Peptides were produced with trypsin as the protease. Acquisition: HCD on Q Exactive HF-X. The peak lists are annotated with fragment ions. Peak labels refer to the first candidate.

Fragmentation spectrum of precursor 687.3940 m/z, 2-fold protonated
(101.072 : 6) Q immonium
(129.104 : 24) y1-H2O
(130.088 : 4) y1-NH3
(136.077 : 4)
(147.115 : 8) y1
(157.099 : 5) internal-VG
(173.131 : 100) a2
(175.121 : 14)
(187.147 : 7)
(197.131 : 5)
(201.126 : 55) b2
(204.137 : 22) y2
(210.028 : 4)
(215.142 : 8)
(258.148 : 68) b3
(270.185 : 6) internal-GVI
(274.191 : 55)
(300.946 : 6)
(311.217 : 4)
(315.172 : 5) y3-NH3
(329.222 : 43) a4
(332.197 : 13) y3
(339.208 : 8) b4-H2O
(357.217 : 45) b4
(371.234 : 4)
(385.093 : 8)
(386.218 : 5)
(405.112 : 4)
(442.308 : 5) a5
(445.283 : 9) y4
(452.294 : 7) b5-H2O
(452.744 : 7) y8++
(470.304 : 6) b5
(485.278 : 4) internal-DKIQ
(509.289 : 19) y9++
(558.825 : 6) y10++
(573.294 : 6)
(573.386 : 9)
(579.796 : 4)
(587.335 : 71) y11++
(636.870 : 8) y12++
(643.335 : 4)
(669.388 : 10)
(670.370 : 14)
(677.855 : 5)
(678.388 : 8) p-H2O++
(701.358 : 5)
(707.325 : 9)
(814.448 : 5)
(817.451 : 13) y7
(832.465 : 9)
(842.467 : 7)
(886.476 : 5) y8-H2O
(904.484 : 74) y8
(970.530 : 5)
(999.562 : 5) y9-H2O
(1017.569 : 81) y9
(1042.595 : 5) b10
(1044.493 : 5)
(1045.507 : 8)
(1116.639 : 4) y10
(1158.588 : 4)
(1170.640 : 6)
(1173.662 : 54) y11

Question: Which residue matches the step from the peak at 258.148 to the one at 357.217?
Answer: The difference is 99.069, which corresponds to valine (V), residue mass 99.068.

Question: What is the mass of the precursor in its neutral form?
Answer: 1372.773 Da, the result of (m/z minus 1.00728) times 2.

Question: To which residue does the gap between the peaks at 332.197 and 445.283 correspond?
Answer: The gap amounts to 113.086; the matching residue is leucine or isoleucine (L/I) at residue mass 113.084.

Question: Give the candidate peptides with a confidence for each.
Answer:
1) TVGVISEDKIQGK: 0.99

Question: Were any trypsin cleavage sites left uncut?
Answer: Missed sites: 1, after K9.

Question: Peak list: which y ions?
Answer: y1, y2, y3, y4, y7, y8, y9, y10, y11 and y12.